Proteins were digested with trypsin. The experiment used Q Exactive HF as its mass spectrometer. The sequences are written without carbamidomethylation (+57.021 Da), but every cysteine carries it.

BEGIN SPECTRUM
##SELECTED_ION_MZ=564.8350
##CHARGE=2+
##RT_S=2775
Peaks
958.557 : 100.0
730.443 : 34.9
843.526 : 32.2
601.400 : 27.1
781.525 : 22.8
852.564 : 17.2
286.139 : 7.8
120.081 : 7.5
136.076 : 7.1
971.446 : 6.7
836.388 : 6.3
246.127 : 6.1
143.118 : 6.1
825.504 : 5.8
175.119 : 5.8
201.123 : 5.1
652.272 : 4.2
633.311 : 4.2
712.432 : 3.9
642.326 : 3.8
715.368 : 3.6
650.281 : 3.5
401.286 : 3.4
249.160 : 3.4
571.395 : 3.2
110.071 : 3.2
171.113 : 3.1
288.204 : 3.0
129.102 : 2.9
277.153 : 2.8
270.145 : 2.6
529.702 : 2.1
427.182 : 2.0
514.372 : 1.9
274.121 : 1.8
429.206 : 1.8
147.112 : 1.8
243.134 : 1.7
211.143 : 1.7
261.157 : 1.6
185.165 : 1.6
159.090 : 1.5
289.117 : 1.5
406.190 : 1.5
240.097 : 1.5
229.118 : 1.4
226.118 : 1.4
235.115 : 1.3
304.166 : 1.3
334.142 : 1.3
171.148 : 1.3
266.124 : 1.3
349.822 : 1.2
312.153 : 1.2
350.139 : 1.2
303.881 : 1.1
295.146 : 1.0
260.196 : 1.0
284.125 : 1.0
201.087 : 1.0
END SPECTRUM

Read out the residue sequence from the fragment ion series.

In neutral form, the 2+ precursor at m/z 564.8350 has a mass of 1127.655 Da.

Starting from water plus a proton (19.018), the y series reads from the C-terminus:
y1 175.119: +156.101 = R
y2 288.204: +113.085 = L/I
y3 401.286: +113.082 = L/I
y4 514.372: +113.086 = L/I
y5 601.400: +87.028 = S
y6 730.443: +129.043 = E
y7 843.526: +113.083 = L/I
y8 958.557: +115.031 = D
From the last y ion up to MH+: 170.11 = a gap, perhaps A + V, or G + L/I

With a proton (1.007) as the starting point, the b ladder from the N-terminus reads:
b2 171.113: +170.106 = a gap, perhaps A + V, or G + L/I
b3 286.139: +115.026 = D

Partial sequence: <170.106>DLESLLLR. Any L could be I.

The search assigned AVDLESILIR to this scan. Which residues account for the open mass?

- AV: calculated 170.106, observed 170.106
Calculated mass 1127.655 Da; observed 1127.655 Da.

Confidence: confident
Peak identities: [(175.119, "y_1"), (288.204, "y_2"), (401.286, "y_3"), (514.372, "y_4"), (601.400, "y_5"), (730.443, "y_6"), (843.526, "y_7"), (958.557, "y_8"), (171.113, "b_2"), (286.139, "b_3"), (712.432, "y_6-H2O"), (143.118, "a_2"), (201.123, "internal SI"), (229.118, "internal DL"), (243.134, "internal LE")]